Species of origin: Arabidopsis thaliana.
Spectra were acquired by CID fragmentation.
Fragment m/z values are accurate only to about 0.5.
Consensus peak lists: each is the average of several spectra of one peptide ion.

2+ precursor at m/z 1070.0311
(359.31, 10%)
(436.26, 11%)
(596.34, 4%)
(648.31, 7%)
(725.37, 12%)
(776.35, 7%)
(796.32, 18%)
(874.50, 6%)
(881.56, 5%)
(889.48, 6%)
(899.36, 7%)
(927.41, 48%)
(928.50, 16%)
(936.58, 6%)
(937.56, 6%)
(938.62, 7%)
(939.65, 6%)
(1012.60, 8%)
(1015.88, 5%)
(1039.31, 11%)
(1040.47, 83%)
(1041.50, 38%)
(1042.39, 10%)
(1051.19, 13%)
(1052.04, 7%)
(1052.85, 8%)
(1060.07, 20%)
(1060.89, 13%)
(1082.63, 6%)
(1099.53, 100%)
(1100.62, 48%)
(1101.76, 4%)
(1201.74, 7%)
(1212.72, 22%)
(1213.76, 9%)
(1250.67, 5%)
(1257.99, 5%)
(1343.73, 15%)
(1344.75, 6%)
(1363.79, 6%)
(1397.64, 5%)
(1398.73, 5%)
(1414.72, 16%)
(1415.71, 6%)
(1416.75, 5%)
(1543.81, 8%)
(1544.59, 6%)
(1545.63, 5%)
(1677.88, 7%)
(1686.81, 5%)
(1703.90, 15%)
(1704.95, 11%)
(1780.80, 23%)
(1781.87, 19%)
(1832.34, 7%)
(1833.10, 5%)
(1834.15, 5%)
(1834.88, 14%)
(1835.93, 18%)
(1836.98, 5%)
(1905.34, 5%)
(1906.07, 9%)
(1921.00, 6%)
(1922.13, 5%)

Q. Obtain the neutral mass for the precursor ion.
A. 2138.048 Da; that is (m/z − 1.00728) times 2.

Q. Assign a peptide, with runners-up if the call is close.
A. (itraq8)-MC(cam)EAMIPLLQSSDSPR (confident, 99%)

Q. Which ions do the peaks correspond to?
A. y(3) 359.31, b(1) 436.26, b(2) 596.34, y(6) 648.31, b(3) 725.37, y(7) 776.35, b(4) 796.32, y(8) 889.48, a(5) 899.36, b(5) 927.41, b(5) M+1 928.50, a(6) 1012.60, b(6) 1040.47, b(6) M+1 1041.50, y(10)-NH3 1082.63, y(10) 1099.53, y(10) M+1 1100.62, y(11) 1212.72, y(11) M+1 1213.76, b(8) 1250.67, y(12) 1343.73, y(12) M+1 1344.75, b(9) 1363.79, y(13)-NH3 1397.64, y(13)-NH3 M+1 1398.73, y(13) 1414.72, y(13) M+1 1415.71, y(14) 1543.81, y(15)-NH3 1686.81, y(15) 1703.90, y(15) M+1 1704.95, b(13) 1780.80, b(13) M+1 1781.87

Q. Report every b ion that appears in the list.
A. b1, b2, b3, b4, b5, b6, b8, b9 and b13.